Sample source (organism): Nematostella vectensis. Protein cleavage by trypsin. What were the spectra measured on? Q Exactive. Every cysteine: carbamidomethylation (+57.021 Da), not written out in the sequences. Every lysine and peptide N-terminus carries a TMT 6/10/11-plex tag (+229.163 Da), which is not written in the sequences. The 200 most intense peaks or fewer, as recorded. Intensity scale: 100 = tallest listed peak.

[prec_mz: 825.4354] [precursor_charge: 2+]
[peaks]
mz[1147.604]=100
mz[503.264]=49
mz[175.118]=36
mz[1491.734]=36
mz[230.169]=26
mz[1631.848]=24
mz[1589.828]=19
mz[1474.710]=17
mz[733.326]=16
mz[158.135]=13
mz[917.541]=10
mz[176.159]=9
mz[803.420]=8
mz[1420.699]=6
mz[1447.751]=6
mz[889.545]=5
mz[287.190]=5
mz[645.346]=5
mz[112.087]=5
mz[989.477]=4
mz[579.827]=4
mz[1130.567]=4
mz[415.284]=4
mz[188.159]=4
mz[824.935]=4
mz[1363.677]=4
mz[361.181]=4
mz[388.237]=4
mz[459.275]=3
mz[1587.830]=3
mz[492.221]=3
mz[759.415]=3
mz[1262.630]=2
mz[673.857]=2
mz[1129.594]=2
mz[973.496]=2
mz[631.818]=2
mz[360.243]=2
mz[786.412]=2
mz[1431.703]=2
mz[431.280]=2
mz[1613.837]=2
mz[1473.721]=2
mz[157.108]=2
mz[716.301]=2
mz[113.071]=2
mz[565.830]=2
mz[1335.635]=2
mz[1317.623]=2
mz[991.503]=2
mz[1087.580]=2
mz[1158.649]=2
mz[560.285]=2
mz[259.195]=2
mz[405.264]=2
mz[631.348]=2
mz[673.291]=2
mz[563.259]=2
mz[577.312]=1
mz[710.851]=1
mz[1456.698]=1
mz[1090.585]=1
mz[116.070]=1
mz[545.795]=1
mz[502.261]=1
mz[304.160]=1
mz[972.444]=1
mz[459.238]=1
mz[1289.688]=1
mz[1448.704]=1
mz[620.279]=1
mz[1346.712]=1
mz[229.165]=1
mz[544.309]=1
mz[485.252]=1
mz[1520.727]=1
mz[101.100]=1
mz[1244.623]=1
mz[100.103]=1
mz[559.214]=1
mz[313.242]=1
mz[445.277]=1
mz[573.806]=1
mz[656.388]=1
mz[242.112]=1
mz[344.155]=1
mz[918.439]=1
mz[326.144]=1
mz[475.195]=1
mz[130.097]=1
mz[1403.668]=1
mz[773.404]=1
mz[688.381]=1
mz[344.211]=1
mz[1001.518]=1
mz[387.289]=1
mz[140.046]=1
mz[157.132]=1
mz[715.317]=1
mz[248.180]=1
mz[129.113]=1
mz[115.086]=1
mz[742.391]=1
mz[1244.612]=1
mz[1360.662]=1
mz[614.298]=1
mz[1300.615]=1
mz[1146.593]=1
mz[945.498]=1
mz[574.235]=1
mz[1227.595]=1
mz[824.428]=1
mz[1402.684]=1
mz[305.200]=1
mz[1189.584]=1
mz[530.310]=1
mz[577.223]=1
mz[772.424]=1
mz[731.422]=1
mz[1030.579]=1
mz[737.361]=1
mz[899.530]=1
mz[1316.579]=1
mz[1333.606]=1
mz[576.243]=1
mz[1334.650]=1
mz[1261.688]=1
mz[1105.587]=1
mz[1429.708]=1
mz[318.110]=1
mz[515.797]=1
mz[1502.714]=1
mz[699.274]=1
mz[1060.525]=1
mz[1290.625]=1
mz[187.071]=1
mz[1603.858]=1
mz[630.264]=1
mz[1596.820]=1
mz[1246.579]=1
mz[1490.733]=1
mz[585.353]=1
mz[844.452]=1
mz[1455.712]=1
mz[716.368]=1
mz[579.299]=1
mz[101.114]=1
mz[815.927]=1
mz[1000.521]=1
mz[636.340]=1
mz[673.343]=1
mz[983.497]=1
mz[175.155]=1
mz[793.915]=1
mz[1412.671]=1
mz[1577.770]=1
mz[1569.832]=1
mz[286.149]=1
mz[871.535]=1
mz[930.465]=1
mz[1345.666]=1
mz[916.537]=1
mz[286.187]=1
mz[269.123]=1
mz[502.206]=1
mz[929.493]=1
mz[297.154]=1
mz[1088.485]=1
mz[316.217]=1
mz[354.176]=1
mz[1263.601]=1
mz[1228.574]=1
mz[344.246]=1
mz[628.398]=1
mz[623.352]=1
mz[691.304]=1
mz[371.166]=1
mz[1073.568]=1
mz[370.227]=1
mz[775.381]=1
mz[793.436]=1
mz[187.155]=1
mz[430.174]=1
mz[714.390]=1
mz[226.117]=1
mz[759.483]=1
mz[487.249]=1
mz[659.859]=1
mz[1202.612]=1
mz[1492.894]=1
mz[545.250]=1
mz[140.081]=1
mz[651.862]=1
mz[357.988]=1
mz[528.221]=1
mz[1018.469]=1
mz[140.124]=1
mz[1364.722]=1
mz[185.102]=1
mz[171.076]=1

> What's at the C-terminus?
It is arginine (R).

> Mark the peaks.
175.118 y1, 304.160 y2, 361.181 y3, 492.221 y4, 563.259 y5, 620.279 y6, 733.326 y7, 1090.585 y8, 545.795 y8++, 1147.604 y9, 1262.630 y10, 631.818 y10++, 1363.677 y11, 287.190 b1, 388.237 b2, 503.264 b3, 560.285 b4, 917.541 b5, 1030.579 b6, 515.797 b6++, 544.309 b7++, 1158.649 b8, 579.827 b8++, 1289.688 b9, 645.346 b9++, 1346.712 b10, 673.857 b10++, 157.108 y1-H2O, 286.149 y2-H2O, 344.155 y3-NH3, 475.195 y4-NH3, 545.250 y5-H2O, 715.317 y7-H2O, 716.301 y7-NH3, 1129.594 y9-H2O, 1130.567 y9-NH3, 1244.623 y10-H2O, 1345.666 y11-H2O, 673.343 y11-H2O++, 370.227 b2-H2O, 485.252 b3-H2O, 899.530 b5-H2O, 636.340 b9-H2O++, 259.195 a1, 360.243 a2, 889.545 a5, 1261.688 a9, 171.076 internal P[+15.9949]G, 187.071 internal GE, 242.112 internal P[+15.9949]GA, 318.110 internal MGE, 387.289 internal GK-CO, 415.284 internal GK, 430.174 internal P[+15.9949]GAMG, 530.310 internal DGK, 559.214 internal P[+15.9949]GAMGE, 585.353 internal GKP[+15.9949]G, 112.087 imm(R-NH3), 129.113 imm(R), 230.169 whole tag

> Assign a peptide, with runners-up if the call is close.
GTDGKP[+15.9949]GAMGER
Match probability: 99%
Competing matches: nothing close

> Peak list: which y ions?
y1, y2, y3, y4, y5, y6, y7, y8, y9, y10 and y11.